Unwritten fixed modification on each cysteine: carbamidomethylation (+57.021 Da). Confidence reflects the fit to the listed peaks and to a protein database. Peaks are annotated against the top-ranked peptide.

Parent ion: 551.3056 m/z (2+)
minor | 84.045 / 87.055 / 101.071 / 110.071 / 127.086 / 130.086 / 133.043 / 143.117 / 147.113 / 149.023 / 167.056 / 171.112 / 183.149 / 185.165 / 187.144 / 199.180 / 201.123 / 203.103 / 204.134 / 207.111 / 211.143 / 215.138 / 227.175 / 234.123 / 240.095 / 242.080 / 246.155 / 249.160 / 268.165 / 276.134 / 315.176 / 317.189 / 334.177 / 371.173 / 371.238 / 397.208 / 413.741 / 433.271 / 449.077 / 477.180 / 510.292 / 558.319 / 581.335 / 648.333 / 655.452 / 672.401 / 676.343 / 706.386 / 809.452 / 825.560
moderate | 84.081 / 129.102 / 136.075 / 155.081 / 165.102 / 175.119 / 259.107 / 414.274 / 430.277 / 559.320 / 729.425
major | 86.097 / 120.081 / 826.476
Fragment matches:
175.119	y1
246.155	y2
317.189	y3
430.277	y4
559.320	y5
672.401	y6
729.425	y7
826.476	y8
413.741	y8^2
276.134	b2
809.452	y8-NH3
259.107	b2-NH3
127.086	internal PG-CO
143.117	internal GI-CO
155.081	internal PG
171.112	internal GI
268.165	internal PGI
397.208	internal PGIE
510.292	internal PGIEL
84.045	immonium E-H2O
86.097	immonium L/I
101.071	immonium Q
120.081	immonium F
Rank 1: FQPGIELAAR (0.99)
Modifications: none
Mass error: -1.1 ppm
Matched intensity: 61%
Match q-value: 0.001
From protein: Sodium/potassium-transporting ATPase subunit beta (A0A5K4FAC5)
Position in protein: 79-88
Protein's organism: Schistosoma mansoni

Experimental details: Origin (species): Schistosoma mansoni. Sample conditions: material: male head; time: adult, 45 days after mouse infection; sex: male. Cleaved with trypsin.